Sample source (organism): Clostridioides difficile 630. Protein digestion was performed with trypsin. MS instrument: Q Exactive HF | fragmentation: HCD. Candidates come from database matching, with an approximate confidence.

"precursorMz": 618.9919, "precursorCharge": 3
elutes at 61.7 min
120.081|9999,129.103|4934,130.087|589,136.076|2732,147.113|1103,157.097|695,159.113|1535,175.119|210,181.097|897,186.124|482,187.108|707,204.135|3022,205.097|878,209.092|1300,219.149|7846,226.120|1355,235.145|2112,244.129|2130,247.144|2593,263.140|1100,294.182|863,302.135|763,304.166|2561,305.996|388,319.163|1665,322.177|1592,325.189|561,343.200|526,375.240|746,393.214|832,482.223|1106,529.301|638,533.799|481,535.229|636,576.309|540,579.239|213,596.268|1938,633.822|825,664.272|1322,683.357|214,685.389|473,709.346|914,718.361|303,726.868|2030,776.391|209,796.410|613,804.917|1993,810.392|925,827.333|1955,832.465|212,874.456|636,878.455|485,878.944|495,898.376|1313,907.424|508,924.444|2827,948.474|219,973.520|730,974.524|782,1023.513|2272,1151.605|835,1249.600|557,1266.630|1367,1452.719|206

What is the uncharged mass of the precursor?
The calculation (m/z − 1.00728) × 3 returns 1853.954 Da.

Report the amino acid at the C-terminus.
Lysine, K.

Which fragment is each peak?
- y1+, 147.113
- y2+, 204.135
- y3+, 319.163
- y4+, 482.223
- y5+, 596.268
- y6+, 709.346
- y7+, 810.392
- y8+, 924.444
- y9+, 1023.513
- y10+, 1151.605
- y10++, 576.309
- y11+, 1266.630
- y11++, 633.822
- y12++, 683.357
- y13+, 1452.719
- y13++, 726.868
- y14++, 776.391
- y15++, 804.917
- y16++, 878.455
- b2+, 247.144
- b3+, 304.166
- b8+, 832.465
- y1-H2O+, 129.103
- y1-NH3+, 130.087
- y2-H2O+, 186.124
- y2-NH3+, 187.108
- y3-NH3+, 302.135
- y5-NH3+, 579.239
- y8-NH3+, 907.424
- y11-NH3+, 1249.600
- y13-NH3++, 718.361
- y15-NH3++, 796.410
- a2+, 219.149
- GV internal, 157.097
- FG internal, 205.097
- DK internal, 244.129
- VDK internal, 343.200
- F immonium, 120.081
- Y immonium, 136.076

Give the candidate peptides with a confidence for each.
{"VFGVSVDKVNTLNYDGK": "near certain"}

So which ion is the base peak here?
That peak, m/z 120.081, is F immonium: the immonium ion of phenylalanine.

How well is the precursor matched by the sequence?
Referenced to the computed m/z of 618.9914, the error is +0.8 ppm.

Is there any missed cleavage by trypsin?
Cleavage did not occur after K8; the total is 1.

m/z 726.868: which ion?
Peak at m/z 726.868, assigned y13++: the last 13 residues (SVDKVNTLNYDGK), charge 2+.